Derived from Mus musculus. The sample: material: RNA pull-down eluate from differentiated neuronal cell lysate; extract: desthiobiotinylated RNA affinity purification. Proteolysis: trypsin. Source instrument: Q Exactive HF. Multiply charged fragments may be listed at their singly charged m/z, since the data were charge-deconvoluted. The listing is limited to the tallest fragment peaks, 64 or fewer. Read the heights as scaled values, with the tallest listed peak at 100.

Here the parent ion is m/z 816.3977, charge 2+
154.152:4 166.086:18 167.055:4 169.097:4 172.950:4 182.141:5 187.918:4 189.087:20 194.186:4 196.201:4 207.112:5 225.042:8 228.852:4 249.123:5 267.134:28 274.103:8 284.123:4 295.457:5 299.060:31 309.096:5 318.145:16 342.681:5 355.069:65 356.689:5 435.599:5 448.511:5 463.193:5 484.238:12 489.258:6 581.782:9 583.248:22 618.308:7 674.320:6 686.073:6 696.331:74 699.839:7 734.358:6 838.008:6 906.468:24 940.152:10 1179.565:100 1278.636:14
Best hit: SSGDVHLPIASDVSTF (prob. 99%)
PTMs: none | Monoisotopic mass: 1630.7839 Da | Explained intensity: 56% | Bonds covered: 8 of 15 | Protein's organism: Mus musculus | Precursor neutral mass: 1630.781 Da | Cleavage: one end was not made by the enzyme
Peak annotations:
y1+ 166.086
int. ST 189.087
y2-H2O+ 249.123
y2+ 267.134
int. ASD 274.103
int. PIASD 484.238
b10++ 489.258
b6+ 583.248
b7+ 696.331
b9+ 906.468
b12+ 1179.565
b13+ 1278.636